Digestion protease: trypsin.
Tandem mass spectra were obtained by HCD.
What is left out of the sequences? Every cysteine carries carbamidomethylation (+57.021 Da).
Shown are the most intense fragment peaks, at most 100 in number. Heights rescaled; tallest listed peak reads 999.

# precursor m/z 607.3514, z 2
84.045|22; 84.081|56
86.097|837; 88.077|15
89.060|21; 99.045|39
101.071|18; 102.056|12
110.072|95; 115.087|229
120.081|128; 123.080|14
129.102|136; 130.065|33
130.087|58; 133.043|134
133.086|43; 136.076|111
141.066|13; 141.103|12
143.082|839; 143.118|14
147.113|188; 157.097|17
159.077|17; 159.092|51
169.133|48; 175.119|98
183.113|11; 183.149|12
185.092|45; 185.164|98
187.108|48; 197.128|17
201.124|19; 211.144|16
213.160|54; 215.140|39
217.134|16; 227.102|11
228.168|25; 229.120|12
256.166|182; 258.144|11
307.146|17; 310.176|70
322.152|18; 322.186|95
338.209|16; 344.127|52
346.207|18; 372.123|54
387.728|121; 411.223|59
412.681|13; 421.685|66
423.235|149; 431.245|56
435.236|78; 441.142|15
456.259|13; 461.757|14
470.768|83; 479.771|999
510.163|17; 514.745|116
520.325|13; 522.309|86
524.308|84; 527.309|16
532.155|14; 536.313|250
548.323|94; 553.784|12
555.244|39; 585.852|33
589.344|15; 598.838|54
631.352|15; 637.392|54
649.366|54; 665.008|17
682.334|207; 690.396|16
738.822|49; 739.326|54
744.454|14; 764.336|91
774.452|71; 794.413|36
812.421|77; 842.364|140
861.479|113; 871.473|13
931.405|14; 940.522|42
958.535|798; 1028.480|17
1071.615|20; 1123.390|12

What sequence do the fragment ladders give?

The uncharged mass of the precursor at m/z 607.3514 (2+) is 1212.688 Da.

y-ion series, C-terminus onward, starting at 19.018 (water plus a proton):
y1 147.113: +128.095 = K
y2 310.176: +163.063 = Y
y3 411.223: +101.047 = T
y4 524.308: +113.085 = L/I
y5 637.392: +113.084 = L/I
y6 774.452: +137.060 = H
y7 861.479: +87.027 = S
y8 958.535: +97.056 = P
y9 1071.615: +113.080 = L/I
The gap from the last y ion to the whole peptide (MH+) is 142.08, which corresponds to a gap consistent with A + A

Stepping through the b ions from the N-terminus, beginning from a proton (1.007):
b(n) 143.082: +142.075 = a gap consistent with A + A
b(n) 256.166: +113.084 = L/I
b(n) 690.396: +434.230 = a gap, left open

Combined: <142.075>LPSHLLTYK. These steps give only the mass of each gap. I and L are not distinguished.

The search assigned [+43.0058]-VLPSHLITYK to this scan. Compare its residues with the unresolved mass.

[+43.0058]-V accounts for the 142.075 gap (calc. 142.074).
Calculated mass 1212.687 Da; observed 1212.688 Da.

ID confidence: confident, 99%
What each peak is: K-NH3 immonium 84.081, L/I immonium 86.097, H immonium 110.072, a1 115.087, y1-H2O 129.102, y1-NH3 130.087, Y immonium 136.076, b1 143.082, y1 147.113, int(PS-CO) 157.097, int(LP-CO) 183.149, int(PS) 185.092, int(IT-H2O) 197.128, int(LP) 211.144, int(IT) 215.140, a2 228.168, b2 256.166, y2 310.176, int(PSH) 322.152, y6²⁺ 387.728, y3 411.223, y7²⁺ 431.245, int(LPSH) 435.236, y8-H2O²⁺ 470.768, y8²⁺ 479.771, y4 524.308, y9-H2O²⁺ 527.309, y9²⁺ 536.313, int(PSHLI) 548.323, prec-NH3²⁺ 598.838, y5 637.392, int(PSHLIT) 649.366, b6 690.396, y6 774.452, y7 861.479, y8-H2O 940.522, y8 958.535, y9 1071.615